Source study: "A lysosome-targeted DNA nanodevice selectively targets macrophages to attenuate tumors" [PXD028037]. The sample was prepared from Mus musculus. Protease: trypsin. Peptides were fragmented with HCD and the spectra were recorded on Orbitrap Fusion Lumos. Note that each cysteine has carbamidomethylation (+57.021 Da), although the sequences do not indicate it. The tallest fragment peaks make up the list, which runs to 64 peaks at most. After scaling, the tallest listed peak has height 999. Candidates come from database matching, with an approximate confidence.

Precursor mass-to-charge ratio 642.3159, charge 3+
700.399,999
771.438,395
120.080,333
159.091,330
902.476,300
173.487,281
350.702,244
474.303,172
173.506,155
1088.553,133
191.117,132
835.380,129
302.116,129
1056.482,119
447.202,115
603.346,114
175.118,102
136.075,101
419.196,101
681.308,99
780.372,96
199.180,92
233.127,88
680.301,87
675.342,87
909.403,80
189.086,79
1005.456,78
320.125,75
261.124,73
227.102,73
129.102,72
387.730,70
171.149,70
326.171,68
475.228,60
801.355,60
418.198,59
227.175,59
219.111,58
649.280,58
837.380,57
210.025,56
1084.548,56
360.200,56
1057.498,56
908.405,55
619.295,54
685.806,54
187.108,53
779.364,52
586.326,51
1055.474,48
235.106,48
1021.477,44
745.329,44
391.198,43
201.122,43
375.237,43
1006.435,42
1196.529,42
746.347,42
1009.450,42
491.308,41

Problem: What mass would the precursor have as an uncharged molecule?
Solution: Taking the proton mass 1.00728 off the m/z and then multiplying by 3 gives 1923.926 Da.

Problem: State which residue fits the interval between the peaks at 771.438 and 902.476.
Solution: The separation is 131.038, consistent with methionine (M) at residue mass 131.040.

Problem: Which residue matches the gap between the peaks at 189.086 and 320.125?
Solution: The observed gap, 131.039, agrees with the residue mass of methionine (M), 131.040.

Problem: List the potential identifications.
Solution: STMVGTPYWMAPEVVTR
Confidence in the match: 0.99

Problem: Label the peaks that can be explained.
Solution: y6 = 700.40, y7 = 771.44, imm(W) = 159.09, y8 = 902.48, y6++ = 350.70, y4 = 474.30, y9 = 1088.55, b3-H2O = 302.12, internal PYW = 447.20, y5 = 603.35, y1 = 175.12, imm(Y) = 136.08, b4 = 419.20, internal PY-CO = 233.13, b2 = 189.09, b9-H2O = 1005.46, b3 = 320.13, internal PY = 261.12, internal PE = 227.10, internal PEV = 326.17, internal PYWMA = 649.28, b8 = 837.38, a4 = 391.20, internal VT = 201.12, y3 = 375.24

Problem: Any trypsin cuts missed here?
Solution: It has none.

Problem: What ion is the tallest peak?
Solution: The peak at m/z 700.399 belongs to y6, i.e. the last 6 residues (PEVVTR), charge 1+.

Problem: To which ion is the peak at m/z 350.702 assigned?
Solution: m/z 350.702 is identified as y6++, representing the last 6 residues (PEVVTR), charge 2+.

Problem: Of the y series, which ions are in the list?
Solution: y1, y3, y4, y5, y6, y7, y8 and y9.